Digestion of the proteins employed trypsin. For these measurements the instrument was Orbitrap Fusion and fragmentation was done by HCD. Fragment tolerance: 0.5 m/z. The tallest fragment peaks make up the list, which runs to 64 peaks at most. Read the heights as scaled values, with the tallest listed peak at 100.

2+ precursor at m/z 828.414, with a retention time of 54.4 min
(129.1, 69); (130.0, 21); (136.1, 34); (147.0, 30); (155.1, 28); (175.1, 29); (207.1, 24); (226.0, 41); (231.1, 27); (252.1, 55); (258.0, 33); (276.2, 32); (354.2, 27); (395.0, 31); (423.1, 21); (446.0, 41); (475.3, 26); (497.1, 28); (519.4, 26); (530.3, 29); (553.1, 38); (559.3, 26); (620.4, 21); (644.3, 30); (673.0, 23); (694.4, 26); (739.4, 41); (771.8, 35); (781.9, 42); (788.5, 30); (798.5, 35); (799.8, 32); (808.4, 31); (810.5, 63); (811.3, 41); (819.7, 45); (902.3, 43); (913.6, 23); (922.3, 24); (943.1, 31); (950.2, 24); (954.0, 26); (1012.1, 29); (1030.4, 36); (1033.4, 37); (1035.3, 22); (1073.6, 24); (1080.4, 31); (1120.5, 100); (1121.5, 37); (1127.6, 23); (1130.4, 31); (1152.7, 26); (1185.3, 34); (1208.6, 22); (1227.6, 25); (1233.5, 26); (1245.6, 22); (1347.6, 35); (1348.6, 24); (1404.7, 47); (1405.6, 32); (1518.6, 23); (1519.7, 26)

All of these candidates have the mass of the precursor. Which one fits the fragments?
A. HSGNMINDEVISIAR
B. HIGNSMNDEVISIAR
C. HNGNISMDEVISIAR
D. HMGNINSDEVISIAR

C, sequence HNGNISMDEVISIAR. Matched b and y ions stand at 5 for A, 7 for B, 12 for C and 7 for D.

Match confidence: confident
Marked peaks:
175.1	y1
559.3	y5
902.3	y8
1033.4	y9
1120.5	y10
1233.5	y11
1347.6	y12
1404.7	y13
1518.6	y14
252.1	b2
423.1	b4
1080.4	b10-NH3
819.7	p-H2O++
1121.5	y10 isotope
1348.6	y12 isotope
1405.6	y13 isotope
1519.7	y14 isotope